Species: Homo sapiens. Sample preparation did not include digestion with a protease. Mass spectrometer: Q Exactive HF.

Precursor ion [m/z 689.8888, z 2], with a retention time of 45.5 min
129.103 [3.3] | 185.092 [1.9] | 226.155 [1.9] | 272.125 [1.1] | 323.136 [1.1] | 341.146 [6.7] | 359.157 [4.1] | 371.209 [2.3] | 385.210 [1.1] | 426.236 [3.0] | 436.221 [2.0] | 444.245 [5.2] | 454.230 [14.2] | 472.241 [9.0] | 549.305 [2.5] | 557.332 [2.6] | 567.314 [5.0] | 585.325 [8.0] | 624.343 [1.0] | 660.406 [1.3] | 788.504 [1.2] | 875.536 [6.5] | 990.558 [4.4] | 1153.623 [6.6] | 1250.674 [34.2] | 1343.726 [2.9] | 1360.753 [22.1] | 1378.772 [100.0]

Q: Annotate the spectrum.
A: 660.406: y6, 788.504: y7 +K, 875.536: y8 +S, 990.558: y9 +D, 1153.623: y10 +Y, 1250.674: y11 +P, 226.155: b2 +KP, 624.343: b11++, 371.209: b3-H2O, 1378.772: prec

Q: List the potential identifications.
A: KPYDSKSLRTAL [99%]

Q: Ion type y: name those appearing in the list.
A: y6, y7, y8, y9, y10 and y11.

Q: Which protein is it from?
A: Epithelial cell adhesion molecule (EPCAM, P16422), residues 155 to 166.